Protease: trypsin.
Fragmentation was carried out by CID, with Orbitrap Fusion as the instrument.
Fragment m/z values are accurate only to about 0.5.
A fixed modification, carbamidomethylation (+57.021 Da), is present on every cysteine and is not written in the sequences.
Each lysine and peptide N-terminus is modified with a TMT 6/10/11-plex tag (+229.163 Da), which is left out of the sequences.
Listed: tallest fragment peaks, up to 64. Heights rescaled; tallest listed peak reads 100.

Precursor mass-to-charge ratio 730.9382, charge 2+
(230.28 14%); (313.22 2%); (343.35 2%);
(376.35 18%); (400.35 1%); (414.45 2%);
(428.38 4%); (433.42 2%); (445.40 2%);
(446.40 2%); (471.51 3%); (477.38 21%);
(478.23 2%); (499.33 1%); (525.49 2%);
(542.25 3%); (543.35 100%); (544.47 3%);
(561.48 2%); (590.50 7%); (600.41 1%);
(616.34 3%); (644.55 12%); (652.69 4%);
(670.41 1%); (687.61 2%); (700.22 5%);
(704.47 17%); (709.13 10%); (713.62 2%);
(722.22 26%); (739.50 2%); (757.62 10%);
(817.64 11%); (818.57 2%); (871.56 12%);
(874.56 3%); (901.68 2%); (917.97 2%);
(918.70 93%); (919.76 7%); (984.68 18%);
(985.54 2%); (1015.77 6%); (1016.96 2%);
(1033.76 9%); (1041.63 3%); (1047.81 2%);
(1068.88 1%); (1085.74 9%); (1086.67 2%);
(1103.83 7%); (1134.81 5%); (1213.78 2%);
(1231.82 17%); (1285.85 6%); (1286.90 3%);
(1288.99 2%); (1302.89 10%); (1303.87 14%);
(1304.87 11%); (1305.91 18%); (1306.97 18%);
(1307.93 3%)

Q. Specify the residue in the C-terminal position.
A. K = lysine.

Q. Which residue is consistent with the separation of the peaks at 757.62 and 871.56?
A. Observed difference: 113.94. Matching residue: asparagine (N). Residue mass: 114.04.

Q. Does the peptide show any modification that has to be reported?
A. No, none to report.

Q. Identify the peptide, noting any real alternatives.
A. PTDTLNITK
Match probability: 99%

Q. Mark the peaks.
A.
376.35 → y1
400.35 → a2
428.38 → b2
477.38 → y2
478.23 → y2 13C
543.35 → b3
544.47 → b3 13C
590.50 → y3
644.55 → b4
687.61 → y4-NH3
704.47 → y4
722.22 → p-H2O²⁺
739.50 → b5-H2O
757.62 → b5
817.64 → y5
818.57 → y5 13C
871.56 → b6
918.70 → y6
919.76 → y6 13C
984.68 → b7
985.54 → b7 13C
1015.77 → y7-H2O
1016.96 → y7-H2O 13C
1033.76 → y7
1085.74 → b8
1086.67 → b8 13C
1134.81 → y8

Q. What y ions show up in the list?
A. y1, y2, y3, y4, y5, y6, y7 and y8.

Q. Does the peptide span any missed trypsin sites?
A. Missed cleavages: none.